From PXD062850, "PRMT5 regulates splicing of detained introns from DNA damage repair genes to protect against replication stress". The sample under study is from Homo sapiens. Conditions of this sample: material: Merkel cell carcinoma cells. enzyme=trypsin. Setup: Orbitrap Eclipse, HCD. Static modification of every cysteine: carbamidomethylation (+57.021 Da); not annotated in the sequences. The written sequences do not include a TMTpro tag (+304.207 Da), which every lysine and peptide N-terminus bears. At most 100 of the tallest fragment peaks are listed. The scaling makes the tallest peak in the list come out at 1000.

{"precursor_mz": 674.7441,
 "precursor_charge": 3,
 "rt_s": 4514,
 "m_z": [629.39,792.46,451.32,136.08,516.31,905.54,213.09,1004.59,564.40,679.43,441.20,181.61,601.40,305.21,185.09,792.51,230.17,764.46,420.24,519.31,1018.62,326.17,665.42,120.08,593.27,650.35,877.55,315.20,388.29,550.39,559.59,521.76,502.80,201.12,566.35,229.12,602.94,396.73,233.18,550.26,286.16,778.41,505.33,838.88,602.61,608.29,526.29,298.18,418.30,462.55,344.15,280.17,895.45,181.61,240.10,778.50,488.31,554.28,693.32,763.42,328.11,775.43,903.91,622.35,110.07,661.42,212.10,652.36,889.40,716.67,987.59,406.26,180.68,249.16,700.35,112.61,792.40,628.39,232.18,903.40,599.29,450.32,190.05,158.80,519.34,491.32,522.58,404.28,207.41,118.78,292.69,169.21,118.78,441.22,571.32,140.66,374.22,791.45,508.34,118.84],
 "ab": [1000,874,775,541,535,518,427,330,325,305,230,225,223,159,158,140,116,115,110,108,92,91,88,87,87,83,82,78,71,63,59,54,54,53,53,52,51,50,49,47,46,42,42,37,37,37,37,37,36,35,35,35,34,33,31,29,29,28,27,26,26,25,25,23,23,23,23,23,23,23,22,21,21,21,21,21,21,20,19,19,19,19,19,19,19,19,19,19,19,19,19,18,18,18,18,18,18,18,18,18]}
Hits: {"PNIYLIPDIDLK": 0.99}
Monoisotopic mass: 2021.2058 Da | Error: +2.3 ppm | Bonds covered: 9 of 11 | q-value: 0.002 | Protein match: SWI/SNF complex subunit SMARCC1 (SMARCC1, Q92922) | Species: Homo sapiens | Neutral mass: 2021.210 Da | Residues the ladder does not order: P1-N2, P7-D8
Marked peaks: y1 at 451.32, y2 at 564.40, y3 at 679.43, y4 at 792.51, y6 at 1004.59, y6++ at 502.80, b2 at 516.31, b3 at 629.39, b4 at 792.46, b5 at 905.54, b6 at 1018.62, y3-H2O at 661.42, b4-NH3 at 775.43, a2 at 488.31, a3 at 601.40, a4 at 764.46, a5 at 877.55, PD-CO internal at 185.09, DI-CO internal at 201.12, PD internal at 213.09, DI internal at 229.12, IPD internal at 326.17, DID internal at 344.15, PDID internal at 441.20, PDIDL internal at 554.28, immonium Y at 136.08, tag ion at 305.21